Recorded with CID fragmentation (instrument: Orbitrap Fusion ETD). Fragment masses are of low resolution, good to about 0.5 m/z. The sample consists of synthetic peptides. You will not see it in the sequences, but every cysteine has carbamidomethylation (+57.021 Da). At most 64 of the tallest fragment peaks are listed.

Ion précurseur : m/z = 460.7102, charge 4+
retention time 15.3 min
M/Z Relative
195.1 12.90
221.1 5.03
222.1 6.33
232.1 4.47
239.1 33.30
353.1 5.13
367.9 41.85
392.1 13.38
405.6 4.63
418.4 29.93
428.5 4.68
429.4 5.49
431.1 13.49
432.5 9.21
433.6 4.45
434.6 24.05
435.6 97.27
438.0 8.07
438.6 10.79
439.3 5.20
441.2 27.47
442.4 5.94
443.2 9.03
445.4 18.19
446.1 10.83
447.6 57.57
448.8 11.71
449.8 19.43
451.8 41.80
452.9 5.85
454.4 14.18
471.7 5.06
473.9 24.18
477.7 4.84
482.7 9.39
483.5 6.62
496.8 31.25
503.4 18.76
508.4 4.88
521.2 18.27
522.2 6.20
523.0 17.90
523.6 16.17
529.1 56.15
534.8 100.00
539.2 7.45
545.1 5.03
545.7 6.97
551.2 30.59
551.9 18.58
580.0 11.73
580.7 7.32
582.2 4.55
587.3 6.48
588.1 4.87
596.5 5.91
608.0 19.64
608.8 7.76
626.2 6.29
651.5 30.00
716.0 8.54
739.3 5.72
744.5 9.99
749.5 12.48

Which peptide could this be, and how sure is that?
THNGESLHEWKECGR
Est. probability: 0.99

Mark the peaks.
221.1 [b2-H2O] | 232.1 [y2] | 239.1 [b2] | 353.1 [b3] | 367.9 [y8+++] | 392.1 [y3] | 418.4 [y6++] | 438.6 [b8++] | 482.7 [y7++] | 496.8 [y12+++] | 503.4 [b9++] | 521.2 [y4] | 534.8 [y13+++] | 539.2 [b5] | 551.2 [y8++] | 596.5 [b10++] | 608.0 [y9++] | 626.2 [b6] | 651.5 [y10++] | 716.0 [y11++ or b12-H2O++] | 739.3 [b7] | 744.5 [y12++]

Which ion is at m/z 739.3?
m/z 739.3, ion b7, the first 7 residues (THNGESL), charge 1+.